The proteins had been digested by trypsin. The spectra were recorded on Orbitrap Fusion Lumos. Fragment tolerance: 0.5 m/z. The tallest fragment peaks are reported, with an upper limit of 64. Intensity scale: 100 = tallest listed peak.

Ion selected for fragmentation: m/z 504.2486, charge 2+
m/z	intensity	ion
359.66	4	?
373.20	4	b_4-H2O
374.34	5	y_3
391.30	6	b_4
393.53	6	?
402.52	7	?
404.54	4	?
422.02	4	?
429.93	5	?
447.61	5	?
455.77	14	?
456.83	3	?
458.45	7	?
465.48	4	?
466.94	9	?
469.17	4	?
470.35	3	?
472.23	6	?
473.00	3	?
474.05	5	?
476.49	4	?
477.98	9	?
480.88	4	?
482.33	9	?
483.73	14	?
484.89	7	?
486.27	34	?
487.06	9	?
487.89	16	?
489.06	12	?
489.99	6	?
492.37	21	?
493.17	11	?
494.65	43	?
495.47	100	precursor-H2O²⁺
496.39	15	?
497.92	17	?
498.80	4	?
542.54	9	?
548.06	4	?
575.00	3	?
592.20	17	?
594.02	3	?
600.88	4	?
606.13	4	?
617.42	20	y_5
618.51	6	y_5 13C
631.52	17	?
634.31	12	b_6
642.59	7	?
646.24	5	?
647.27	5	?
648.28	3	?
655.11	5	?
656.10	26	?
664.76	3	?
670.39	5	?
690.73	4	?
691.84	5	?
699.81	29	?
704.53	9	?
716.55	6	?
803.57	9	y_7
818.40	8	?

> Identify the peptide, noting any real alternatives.
FGSVENAQR (98%)

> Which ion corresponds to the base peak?
The annotation at m/z 495.47 is precursor-H2O²⁺, which stands for the whole peptide after loss of water.

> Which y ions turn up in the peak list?
y3, y5 and y7.

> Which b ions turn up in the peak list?
b4 and b6.

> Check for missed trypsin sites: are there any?
It has none.